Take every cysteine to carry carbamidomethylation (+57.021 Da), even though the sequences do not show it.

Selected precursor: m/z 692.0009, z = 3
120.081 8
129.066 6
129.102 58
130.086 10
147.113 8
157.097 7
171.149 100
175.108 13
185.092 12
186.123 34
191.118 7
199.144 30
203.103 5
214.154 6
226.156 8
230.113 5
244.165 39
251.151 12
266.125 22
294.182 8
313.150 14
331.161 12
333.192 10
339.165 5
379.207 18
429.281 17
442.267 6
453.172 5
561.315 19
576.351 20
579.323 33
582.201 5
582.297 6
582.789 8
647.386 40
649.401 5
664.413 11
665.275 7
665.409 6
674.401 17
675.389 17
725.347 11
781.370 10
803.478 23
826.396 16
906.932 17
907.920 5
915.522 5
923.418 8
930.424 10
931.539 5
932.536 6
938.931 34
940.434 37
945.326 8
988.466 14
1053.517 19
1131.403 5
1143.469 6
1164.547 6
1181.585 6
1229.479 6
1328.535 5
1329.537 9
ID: VVDEAHEM[Oxidation]SEQGVAFGKPK
Reliability: 0.98
Other possibilities: none found
Calculated mass: 2072.9837 Da; Mass error: -1.4 ppm; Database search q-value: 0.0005; Organism: Legionella pneumophila; Observed mass: 2072.981 Da
Peak annotations: 147.113 y(1) +K; 244.165 y(2) +P; 429.281 y(4) +GK; 576.351 y(5) +F; 647.386 y(6) +A; 803.478 y(8) +GV; 931.539 y(9) +Q; 199.144 b(2) +VV; 1143.469 b(10); 1328.535 b(12) +QG; 129.102 y(1)-H2O; 130.086 y(1)-NH3; 226.156 y(2)-H2O; 171.149 a(2); 333.192 internal FGK; 453.172 internal DEAH; 120.081 imm. F

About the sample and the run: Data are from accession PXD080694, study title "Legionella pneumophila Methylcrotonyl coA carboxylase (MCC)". The study covers Legionella pneumophila subsp. pneumophila and Legionella pneumophila subsp. pneumophila str. Philadelphia 1. Experimental condition: strain: Philadelphia 1 (ATCC 33152); extract: StrepXT affinity purification, SDS-PAGE gel band. The digestion used trypsin. The experiment used Orbitrap Exploris 240 as its mass spectrometer.